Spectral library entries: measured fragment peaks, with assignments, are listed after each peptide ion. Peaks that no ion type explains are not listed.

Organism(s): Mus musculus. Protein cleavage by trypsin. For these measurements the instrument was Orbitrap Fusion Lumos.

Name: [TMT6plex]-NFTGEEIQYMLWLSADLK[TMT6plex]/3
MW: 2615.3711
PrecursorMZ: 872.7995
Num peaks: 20
102.055 25 imm E
120.081 81 imm F
136.076 37 imm Y
187.071 16 internal-GE
230.170 86 intact tag
241.082 30 internal-EE-H2O
243.134 18 internal-EI
259.093 28 internal-EE
371.190 35 internal-EIQ
376.276 100 y(1)
489.360 46 y(2)
604.387 34 y(3)
675.424 28 y(4)
762.456 60 y(5)
778.394 24 b(5)
875.541 19 y(6)
907.436 95 b(6)
1020.520 35 b(7)
1061.620 18 y(7)
1148.579 55 b(8)
Reliability: almost certain